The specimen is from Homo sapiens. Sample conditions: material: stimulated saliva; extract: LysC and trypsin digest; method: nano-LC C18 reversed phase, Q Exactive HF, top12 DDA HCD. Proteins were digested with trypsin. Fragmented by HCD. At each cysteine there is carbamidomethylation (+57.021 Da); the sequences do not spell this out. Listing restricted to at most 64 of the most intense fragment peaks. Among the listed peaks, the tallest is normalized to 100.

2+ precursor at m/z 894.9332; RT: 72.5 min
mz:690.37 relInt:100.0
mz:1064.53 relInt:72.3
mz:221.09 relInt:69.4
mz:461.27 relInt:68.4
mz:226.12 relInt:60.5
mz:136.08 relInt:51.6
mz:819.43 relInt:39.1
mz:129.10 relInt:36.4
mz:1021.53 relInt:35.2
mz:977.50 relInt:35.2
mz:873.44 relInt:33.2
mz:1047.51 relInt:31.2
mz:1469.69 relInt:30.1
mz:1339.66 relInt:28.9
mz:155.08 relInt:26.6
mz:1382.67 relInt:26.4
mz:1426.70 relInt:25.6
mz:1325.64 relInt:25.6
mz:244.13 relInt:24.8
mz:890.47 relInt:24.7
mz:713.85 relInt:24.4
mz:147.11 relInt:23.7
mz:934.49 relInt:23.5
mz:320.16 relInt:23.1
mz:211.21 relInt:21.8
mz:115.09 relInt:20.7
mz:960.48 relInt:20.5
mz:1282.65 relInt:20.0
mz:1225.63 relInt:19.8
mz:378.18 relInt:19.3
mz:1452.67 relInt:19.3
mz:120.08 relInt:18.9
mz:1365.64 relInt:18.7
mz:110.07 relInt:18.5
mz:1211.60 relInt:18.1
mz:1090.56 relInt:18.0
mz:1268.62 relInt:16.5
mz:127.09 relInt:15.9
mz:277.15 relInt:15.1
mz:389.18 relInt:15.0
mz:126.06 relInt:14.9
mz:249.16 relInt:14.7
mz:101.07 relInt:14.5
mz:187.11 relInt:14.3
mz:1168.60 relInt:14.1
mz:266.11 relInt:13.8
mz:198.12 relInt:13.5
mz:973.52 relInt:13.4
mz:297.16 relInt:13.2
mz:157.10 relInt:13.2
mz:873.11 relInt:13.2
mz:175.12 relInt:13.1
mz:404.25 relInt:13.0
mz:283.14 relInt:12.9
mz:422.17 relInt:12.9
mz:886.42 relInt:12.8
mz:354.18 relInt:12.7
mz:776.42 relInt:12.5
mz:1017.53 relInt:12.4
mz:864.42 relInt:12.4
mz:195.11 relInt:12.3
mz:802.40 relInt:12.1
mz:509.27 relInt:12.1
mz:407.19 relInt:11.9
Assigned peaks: 147.11 y1+ +K; 404.25 y4+ +GSI; 461.27 y5+ +G; 819.43 y8+ +SN(+0.98)R; 890.47 y9+ +A; 977.50 y10+ +S; 1064.53 y11+ +S; 1211.60 y12+ +F; 1268.62 y13+ +G; 1325.64 y14+ +G; 1382.67 y15+ +G; 1469.69 y16+ +S; 221.09 b2+ +YG; 320.16 b3+ +V; 407.19 b4+ +S; 129.10 y1-H2O+; 802.40 y8-NH3+; 873.44 y9-NH3+; 960.48 y10-NH3+; 1047.51 y11-NH3+; 1365.64 y15-NH3+; 1452.67 y16-NH3+; 389.18 b4-H2O+; 886.42 precursor-NH3++; 157.10 int. GV; 187.11 int. VS; 226.12 int. GVS-H2O; 244.13 int. GVS; 120.08 imm(F); 136.08 imm(Y)
Best match: YGVSGGGFSSASN(+0.98)RGGSIK [0.70]; YGVSGGGFSSASNR(+0.98)GGSIK [0.30]
From protein: Keratin, type II cytoskeletal 3 (KRT3, P12035) | Position in protein: 597-615 | Organism: Homo sapiens | Observed mass: 1787.852 Da